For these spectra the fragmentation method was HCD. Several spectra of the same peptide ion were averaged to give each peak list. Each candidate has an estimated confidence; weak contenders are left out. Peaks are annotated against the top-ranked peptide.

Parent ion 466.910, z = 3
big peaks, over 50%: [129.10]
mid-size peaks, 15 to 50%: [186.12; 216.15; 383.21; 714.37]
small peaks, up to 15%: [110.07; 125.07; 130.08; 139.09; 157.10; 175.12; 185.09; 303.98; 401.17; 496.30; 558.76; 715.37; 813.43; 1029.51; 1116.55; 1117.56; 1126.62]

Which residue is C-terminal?
Arginine [R].

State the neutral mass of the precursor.
1397.708 Da, obtained as 3 × (m/z − 1.00728).

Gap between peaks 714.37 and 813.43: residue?
Observed 99.06, residue mass 99.07, matched to valine (V).

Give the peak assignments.
175.12 (y1+ +R), 383.21 (y3+ +HA), 496.30 (y4+ +I), 714.37 (y6+ +SM), 813.43 (y7+ +V), 1029.51 (y9+ +SE), 1116.55 (y10+ +S), 558.76 (y10++), 186.12 (b2+ +GK), 401.17 (int. PSSE), 110.07 (immonium H), 715.37 (y6+ 13C), 1117.56 (y10+ 13C)

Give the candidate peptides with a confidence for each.
GKPSSEVSMIHAR, almost certain

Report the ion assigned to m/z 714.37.
m/z 714.37 is labelled y6+, which refers to the last 6 residues (SMIHAR), charge 1+.

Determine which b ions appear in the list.
b2.

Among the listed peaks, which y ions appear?
y1, y3, y4, y6, y7, y9 and y10.